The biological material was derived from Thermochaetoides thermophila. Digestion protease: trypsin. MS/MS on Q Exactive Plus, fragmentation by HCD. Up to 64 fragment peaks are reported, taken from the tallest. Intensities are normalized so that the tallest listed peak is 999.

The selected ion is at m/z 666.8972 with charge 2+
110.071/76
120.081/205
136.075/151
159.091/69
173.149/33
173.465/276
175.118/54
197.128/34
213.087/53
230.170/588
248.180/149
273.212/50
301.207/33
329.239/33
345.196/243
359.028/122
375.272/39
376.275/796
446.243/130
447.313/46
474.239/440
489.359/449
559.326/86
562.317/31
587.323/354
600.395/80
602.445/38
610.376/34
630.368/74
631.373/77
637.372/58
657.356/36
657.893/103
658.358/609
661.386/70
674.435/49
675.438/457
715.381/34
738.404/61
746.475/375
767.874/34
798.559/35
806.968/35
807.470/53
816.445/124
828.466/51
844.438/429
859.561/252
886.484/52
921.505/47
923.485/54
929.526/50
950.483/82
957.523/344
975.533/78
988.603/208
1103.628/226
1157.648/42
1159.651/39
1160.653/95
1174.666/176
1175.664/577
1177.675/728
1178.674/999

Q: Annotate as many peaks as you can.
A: y1 376.275 | y2 489.359 | y3 675.438 | y4 746.475 | y5 859.561 | y6 988.603 | b1 345.196 | b2 474.239 | b3 587.323 | b4 658.358 | b5 844.438 | b6 957.523 | a2 446.243 | a3 559.326 | a4 630.368 | a5 816.445 | a6 929.526 | precursor-H2O 2+ 657.893 | Imm-W 159.091 | tag ion 230.170

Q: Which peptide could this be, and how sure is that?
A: [TMT6plex]-DELAWLK[TMT6plex], probability 0.99

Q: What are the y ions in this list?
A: y1, y2, y3, y4, y5 and y6.

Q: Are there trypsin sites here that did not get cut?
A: No.